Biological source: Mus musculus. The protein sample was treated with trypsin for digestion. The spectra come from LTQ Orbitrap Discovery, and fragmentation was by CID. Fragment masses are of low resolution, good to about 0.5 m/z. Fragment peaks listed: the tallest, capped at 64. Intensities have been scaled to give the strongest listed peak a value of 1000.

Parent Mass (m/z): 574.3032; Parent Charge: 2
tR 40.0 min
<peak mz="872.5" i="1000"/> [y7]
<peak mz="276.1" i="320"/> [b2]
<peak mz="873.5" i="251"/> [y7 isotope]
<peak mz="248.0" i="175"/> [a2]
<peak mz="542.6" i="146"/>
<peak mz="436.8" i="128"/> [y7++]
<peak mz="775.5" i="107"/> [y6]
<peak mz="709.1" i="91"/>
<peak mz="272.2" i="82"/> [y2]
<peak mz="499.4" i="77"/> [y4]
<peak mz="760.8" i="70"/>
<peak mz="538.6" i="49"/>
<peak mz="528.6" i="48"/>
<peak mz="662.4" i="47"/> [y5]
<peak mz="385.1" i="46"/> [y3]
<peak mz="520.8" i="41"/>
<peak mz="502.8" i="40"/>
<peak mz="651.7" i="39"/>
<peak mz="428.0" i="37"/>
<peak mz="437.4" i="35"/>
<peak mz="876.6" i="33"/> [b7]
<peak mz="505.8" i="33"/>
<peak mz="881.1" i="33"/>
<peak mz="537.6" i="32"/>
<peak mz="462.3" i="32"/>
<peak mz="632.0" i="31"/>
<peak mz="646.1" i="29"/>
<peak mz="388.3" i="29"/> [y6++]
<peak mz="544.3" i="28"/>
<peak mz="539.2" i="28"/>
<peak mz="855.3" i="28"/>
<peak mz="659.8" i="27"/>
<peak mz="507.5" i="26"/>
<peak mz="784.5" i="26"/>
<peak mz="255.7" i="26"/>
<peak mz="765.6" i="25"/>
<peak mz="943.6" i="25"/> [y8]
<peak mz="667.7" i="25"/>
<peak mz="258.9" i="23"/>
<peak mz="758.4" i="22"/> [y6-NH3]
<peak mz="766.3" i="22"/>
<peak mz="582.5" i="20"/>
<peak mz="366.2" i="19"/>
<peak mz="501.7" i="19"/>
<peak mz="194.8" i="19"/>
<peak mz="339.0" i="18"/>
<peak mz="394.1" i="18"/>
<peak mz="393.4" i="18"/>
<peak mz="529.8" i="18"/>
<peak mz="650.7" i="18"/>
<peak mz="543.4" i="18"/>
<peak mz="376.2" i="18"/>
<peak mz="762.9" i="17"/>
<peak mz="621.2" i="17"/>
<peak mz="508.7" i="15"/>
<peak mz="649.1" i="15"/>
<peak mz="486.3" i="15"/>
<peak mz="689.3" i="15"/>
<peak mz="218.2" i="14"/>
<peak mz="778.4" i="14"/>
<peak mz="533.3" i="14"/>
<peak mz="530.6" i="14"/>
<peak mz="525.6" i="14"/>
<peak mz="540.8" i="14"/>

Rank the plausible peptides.
[Carbamidomethyl]-M[Oxidation]APLYNLPR, probability 90%

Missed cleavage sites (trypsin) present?
No.

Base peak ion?
The peak at m/z 872.5 belongs to y7, i.e. the last 7 residues (PLYNLPR), charge 1+.

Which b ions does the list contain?
b2 and b7.